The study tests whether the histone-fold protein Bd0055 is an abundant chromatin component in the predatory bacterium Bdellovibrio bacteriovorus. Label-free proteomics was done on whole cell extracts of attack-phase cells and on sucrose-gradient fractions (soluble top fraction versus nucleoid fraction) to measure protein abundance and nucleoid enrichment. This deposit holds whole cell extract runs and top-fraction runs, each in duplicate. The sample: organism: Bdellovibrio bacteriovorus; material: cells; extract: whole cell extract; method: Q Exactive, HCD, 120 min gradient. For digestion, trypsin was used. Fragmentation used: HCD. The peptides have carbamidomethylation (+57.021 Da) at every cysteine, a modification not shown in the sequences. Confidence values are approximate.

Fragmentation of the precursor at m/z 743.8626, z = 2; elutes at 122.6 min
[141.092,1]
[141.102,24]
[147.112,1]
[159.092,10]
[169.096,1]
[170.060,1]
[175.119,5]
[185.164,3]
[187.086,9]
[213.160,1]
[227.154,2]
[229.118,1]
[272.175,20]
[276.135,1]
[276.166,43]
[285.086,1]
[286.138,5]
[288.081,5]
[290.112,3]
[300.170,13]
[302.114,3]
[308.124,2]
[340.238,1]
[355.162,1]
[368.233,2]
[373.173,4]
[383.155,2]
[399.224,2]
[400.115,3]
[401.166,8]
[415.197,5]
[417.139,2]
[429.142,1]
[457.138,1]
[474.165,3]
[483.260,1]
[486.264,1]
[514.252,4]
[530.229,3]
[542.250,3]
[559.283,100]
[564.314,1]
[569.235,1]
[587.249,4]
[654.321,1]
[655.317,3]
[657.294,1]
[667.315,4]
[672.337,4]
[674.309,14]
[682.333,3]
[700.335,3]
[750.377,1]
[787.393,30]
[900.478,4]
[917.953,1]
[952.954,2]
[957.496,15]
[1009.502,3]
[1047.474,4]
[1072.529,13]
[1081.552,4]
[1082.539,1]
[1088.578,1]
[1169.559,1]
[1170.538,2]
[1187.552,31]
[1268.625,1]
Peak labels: y5 (559.283) | y2 (276.166) | y11 (1187.552) | y7 (787.393) | internal PA-CO (141.102) | a2 (272.175) | y9 (957.496) | y6 (674.309) | b2 (300.170) | y10 (1072.529) | imm W (159.092) | internal DDGI (401.166) | b3 (415.197) | internal DDG (288.081) | internal DGI (286.138) | y1 (175.119) | b5 (587.249) | a6 (672.337) | y8 (900.478) | internal WD (302.114) | b6 (700.335) | b4 (530.229) | internal WDDG (474.165) | internal DGII (399.224) | internal WDD (417.139) | b5-H2O (569.235) | internal ID (229.118) | internal PA (169.096)
Likeliest peptide: IWDDGIIDPADTR
Certainty: uncertain
Lower-ranked matches: LWDDGIIDPADTR [uncertain]
I/L variants: identical fragment masses.
Precursor neutral mass: 1485.711 Da